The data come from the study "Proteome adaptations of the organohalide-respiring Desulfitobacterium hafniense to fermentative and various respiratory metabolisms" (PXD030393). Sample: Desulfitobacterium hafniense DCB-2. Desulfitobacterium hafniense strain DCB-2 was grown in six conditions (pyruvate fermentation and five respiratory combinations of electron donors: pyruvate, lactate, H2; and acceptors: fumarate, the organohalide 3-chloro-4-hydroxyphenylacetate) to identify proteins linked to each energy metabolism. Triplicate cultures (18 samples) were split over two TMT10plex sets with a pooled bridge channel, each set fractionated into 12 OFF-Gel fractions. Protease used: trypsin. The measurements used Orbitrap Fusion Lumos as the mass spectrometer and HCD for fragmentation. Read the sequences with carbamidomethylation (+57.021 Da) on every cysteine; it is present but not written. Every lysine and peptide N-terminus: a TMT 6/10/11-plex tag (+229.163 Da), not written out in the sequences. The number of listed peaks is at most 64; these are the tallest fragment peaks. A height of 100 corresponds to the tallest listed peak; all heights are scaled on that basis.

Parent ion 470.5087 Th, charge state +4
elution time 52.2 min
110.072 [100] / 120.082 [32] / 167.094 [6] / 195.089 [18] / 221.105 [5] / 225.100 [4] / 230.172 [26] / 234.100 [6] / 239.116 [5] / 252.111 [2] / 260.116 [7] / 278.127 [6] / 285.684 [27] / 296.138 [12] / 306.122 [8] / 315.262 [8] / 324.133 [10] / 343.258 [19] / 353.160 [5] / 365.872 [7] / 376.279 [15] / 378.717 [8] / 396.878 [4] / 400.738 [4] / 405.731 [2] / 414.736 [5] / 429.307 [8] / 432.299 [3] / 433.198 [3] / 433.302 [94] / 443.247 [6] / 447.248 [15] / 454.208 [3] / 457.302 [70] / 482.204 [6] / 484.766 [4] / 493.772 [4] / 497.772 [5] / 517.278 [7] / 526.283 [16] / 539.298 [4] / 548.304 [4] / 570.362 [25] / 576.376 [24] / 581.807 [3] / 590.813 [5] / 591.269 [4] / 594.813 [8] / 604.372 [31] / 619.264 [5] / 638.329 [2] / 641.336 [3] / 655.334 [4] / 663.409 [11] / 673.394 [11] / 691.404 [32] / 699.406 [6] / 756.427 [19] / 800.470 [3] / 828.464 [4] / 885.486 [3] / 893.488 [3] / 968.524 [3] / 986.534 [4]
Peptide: LNFSHGTHGEHGK
ID confidence: high, 99%
Elemental formula: C77[13C]8H129N23[15N]2O23; Calculated mass: 1877.9902 Da; Error: +8.2 ppm; Intensity explained: 93%; Source protein: Pyruvate kinase (Dhaf_2755, B8FWG8); Taxon: Desulfitobacterium hafniense; Order taken from the database: none
Assigned peaks: 110.072 is Imm-H | 120.082 is Imm-F | 167.094 is internal HG-CO | 195.089 is internal HG | 221.105 is internal TH-H2O | 225.100 is internal SH | 230.172 is tag ion | 239.116 is internal TH | 278.127 is internal HGT-H2O | 285.684 is y3^2 | 296.138 is internal HGT | 306.122 is internal HGE-H2O | 315.262 is a1 | 324.133 is internal HGE | 343.258 is b1 | 353.160 is internal GTHG | 376.279 is y1 | 378.717 is y5^2 | 396.878 is y9^3 | 405.731 is b5-H2O^2 | 414.736 is b5^2 | 429.307 is a2 | 433.198 is internal HGTH | 433.302 is y2 | 443.247 is b6^2 | 447.248 is y6^2 | 457.302 is b2 | 484.766 is b7-H2O^2 | 493.772 is b7^2 | 497.772 is y7^2 | 517.278 is y8-H2O^2 | 526.283 is y8^2 | 570.362 is y3 | 576.376 is a3 | 581.807 is b9-H2O^2 | 590.813 is b9^2 | 594.813 is y9^2 | 604.372 is b3 | 638.329 is y10^2 | 655.334 is b10^2 | 663.409 is a4 | 673.394 is b4-H2O | 691.404 is b4 | 699.406 is y4 | 756.427 is y5 | 800.470 is a5 | 828.464 is b5 | 885.486 is b6 | 893.488 is y6 | 968.524 is b7-H2O | 986.534 is b7